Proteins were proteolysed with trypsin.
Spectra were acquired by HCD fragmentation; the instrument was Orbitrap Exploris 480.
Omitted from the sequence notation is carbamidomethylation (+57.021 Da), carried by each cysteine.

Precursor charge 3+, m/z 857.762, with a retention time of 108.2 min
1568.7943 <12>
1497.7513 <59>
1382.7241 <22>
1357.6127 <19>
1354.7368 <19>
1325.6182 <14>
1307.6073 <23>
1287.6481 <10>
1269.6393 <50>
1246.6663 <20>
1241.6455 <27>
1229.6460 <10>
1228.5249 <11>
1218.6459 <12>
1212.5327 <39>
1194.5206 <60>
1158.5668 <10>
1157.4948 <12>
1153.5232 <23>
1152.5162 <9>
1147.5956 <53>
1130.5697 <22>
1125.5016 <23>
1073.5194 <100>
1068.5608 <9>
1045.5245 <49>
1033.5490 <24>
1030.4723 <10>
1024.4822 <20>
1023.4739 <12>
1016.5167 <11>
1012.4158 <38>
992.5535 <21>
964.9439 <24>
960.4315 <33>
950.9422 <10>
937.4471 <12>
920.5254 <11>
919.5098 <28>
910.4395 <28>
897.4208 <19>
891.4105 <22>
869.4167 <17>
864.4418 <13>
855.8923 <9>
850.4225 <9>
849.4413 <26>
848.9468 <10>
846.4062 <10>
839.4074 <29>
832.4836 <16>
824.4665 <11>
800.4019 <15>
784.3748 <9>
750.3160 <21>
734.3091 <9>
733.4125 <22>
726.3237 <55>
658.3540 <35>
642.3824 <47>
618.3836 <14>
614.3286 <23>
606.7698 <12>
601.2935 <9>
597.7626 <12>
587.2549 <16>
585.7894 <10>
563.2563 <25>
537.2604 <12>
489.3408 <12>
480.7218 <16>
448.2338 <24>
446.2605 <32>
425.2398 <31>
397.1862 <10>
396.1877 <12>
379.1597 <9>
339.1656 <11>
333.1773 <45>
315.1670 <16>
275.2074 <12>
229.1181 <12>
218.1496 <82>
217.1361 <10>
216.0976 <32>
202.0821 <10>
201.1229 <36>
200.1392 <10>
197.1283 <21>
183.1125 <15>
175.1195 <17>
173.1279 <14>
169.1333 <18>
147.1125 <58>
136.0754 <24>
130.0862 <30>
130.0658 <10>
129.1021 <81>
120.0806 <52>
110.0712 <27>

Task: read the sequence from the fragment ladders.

The 3+ precursor at m/z 857.762 corresponds to a neutral mass of 2570.264 Da.

The y series goes from the C-terminus, and its starting value is water plus a proton (19.018):
y1 147.1125: +128.0947 = K
y2 275.2074: +128.0949 = K
y4 489.3408: +214.1334 = a gap consistent with L/I + T
y5 618.3836: +129.0428 = E
y6 733.4125: +115.0289 = D
y7 832.4836: +99.0711 = V
y8 919.5098: +87.0262 = S
y9 1033.5490: +114.0392 = N
y10 1147.5956: +114.0466 = N
y11 1246.6663: +99.0707 = V
From the last y ion up to MH+: 1324.61 = a gap, not read here

b-ion ladder, read starting at the N-terminus, from a single proton (1.007):
b2 216.0976: +215.0903 = a gap consistent with N + T, or Q + S
b3 379.1597: +163.0621 = Y
b5 587.2549: +208.0952 = a gap consistent with A + H
b6 750.3160: +163.0611 = Y
b8 1012.4158: +262.0998 = a gap consistent with D + F, or M + M
b9 1125.5016: +113.0858 = L/I
b10 1212.5327: +87.0311 = S
b11 1325.6182: +113.0855 = L/I

So far the sequence reads [215.0903]Y[208.0952]Y[262.0998]LSLVNNSVDE[214.1334]KK, with masses in place of the unread parts. L is written for L/I.

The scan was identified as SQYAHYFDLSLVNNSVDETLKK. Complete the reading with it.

215.0903 Da is SQ, whose residues add up to 215.091.
208.0952 Da is AH, whose residues add up to 208.096.
262.0998 Da is FD, whose residues add up to 262.095.
214.1334 Da is TL, whose residues add up to 214.132.
Total: 2570.265 Da calculated, 2570.264 Da from the precursor.

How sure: very strong, 99%
Peaks accounted for:
immonium H 110.0712
immonium F 120.0806
y1-H2O+ 129.1021
y1-NH3+ 130.0862
immonium Y 136.0754
y1+ 147.1125
b2+ 216.0976
y2+ 275.2074
b3+ 379.1597
y4+ 489.3408
b9++ 563.2563
b5+ 587.2549
b10-H2O++ 597.7626
b10++ 606.7698
y5+ 618.3836
y6+ 733.4125
b6+ 750.3160
y7+ 832.4836
y8+ 919.5098
b8+ 1012.4158
y9-NH3+ 1016.5167
y9+ 1033.5490
b9+ 1125.5016
y10-NH3+ 1130.5697
y10+ 1147.5956
b10-H2O+ 1194.5206
b10+ 1212.5327
y11-NH3+ 1229.6460
y11+ 1246.6663
b11-H2O+ 1307.6073
b11+ 1325.6182
Probable second peptide in the scan: RNTLEWCLPVIDAK (2+, m/z 857.95): y2+ 218.1496, y3+ 333.1773, y4+ 446.2605, b5+ 614.3286, y6+ 642.3824, b6+ 800.4019, b7+ 960.4315, b8+ 1073.5194, b10+ 1269.6393, b11+ 1382.7241, b12+ 1497.7513, b13+ 1568.7943